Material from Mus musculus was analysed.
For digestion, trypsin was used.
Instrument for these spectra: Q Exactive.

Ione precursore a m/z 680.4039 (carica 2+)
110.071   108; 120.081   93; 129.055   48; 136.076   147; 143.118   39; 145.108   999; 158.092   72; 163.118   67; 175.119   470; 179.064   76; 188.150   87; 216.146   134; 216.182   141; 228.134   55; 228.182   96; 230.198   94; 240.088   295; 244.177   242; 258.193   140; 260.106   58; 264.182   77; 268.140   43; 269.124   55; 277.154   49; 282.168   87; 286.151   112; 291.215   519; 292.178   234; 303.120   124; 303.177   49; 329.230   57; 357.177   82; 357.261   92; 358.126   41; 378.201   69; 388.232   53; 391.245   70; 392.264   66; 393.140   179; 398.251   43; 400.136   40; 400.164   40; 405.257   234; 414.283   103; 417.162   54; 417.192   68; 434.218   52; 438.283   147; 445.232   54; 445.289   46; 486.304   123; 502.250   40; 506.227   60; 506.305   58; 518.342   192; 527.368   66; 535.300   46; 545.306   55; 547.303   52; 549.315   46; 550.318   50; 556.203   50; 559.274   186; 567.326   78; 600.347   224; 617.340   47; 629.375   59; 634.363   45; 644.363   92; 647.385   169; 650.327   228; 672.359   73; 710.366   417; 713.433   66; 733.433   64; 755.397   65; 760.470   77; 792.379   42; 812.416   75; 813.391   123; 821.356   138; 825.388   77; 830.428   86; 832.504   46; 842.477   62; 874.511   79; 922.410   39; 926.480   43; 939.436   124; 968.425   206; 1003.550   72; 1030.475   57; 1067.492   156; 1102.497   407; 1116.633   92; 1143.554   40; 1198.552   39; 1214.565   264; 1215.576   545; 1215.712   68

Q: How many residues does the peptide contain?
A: 9 amino acid residues.

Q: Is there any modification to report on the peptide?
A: Yes: an iTRAQ 4-plex tag on the N-terminus and an iTRAQ 4-plex tag on K9.

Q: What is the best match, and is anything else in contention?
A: [+144.1021]-VLENIELNK[+144.1021] (almost certain)

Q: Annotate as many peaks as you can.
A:
  145.108 cleaved tag
  216.182 a1
  244.177 b1
  291.215 y1
  357.177 int LEN
  357.261 b2
  388.232 y2-NH3
  405.257 y2
  486.304 b3
  518.342 y3
  600.347 b4
  629.375 y4-H2O
  647.385 y4
  713.433 b5
  760.470 y5
  842.477 b6
  874.511 y6
  1003.550 y7
  1116.633 y8

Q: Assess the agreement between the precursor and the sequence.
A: Using the theoretical m/z of 680.4079, one obtains an error of -5.9 ppm.

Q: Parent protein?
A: Eukaryotic translation initiation factor 3 subunit L (Eif3l, Q8QZY1), residues 293 to 301.